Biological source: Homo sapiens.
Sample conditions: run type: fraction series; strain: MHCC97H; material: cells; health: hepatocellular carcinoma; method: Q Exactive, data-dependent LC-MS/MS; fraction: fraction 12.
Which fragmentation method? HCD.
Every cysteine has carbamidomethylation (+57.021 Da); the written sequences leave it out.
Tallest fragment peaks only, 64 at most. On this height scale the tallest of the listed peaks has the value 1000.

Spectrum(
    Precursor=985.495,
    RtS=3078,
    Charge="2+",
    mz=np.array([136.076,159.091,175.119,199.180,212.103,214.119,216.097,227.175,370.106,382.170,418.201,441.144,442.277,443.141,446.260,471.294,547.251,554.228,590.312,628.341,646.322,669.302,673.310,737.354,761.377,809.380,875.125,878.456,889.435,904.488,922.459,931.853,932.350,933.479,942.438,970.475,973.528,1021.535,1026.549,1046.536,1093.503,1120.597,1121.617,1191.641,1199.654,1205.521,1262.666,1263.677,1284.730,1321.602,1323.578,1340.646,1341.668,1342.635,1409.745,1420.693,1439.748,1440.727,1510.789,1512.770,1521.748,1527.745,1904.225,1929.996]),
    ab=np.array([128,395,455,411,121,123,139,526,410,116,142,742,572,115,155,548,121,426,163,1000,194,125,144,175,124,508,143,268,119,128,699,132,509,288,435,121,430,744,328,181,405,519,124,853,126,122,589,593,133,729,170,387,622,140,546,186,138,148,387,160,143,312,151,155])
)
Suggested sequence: [+42.0106]-GSTTATFAAVVLYVENER
Probability: 0.99
Share of listed intensity explained: 32%
Cleavages seen: 12 of 17
Order not fixed by the main ion series: G1-A5, N16-E17
Labelled peaks:
ion	m/z
imm Y	136.076
y1+	175.119
y3+	418.201
y4+	547.251
y5+	646.322
y6+	809.380
y7+	922.459
y8+	1021.535
y9+	1120.597
y10+	1191.641
y11+	1262.666
y11+ isotope	1263.677
y12+	1409.745
y13+	1510.789